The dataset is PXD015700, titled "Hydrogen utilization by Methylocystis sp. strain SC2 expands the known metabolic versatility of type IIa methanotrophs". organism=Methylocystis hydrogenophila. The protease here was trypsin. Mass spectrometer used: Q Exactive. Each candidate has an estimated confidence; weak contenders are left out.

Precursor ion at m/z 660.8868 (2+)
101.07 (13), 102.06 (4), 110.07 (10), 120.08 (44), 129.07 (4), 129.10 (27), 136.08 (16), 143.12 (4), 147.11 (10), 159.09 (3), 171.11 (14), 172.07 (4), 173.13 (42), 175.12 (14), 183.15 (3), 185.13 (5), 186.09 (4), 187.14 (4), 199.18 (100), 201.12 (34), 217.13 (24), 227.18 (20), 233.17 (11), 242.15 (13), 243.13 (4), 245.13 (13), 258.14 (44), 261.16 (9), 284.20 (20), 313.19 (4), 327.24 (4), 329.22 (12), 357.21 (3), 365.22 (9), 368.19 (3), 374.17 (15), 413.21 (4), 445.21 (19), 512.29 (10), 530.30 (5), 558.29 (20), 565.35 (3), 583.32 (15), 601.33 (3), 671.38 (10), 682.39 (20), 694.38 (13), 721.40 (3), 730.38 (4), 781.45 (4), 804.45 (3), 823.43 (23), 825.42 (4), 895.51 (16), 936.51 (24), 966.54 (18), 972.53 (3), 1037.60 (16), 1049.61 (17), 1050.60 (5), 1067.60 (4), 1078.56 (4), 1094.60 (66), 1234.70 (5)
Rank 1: LIGAANVVAFFAK (confidence 99%)
Mods: none | Mass error: -0.8 ppm | Matched intensity: 51% | Bond coverage: 10 of 12 | Observed mass: 1319.759 Da | Order not fixed by the main ion series: F11-A12
Annotation: 199.18 = a2, 1094.60 = y11, 120.08 = imm(F), 201.12 = y2-NH3, 129.10 = y1-H2O, 284.20 = b3, 227.18 = b2, 682.39 = y6, 966.54 = y9, 895.51 = y8, 583.32 = y5, 171.11 = int. IG, 242.15 = int. IGA, 101.07 = int. GA-CO, 147.11 = y1, 512.29 = y4, 365.22 = y3, 781.45 = y7, 129.07 = int. GA, 313.19 = int. NVV, 143.12 = int. IG-CO, 186.09 = int. AN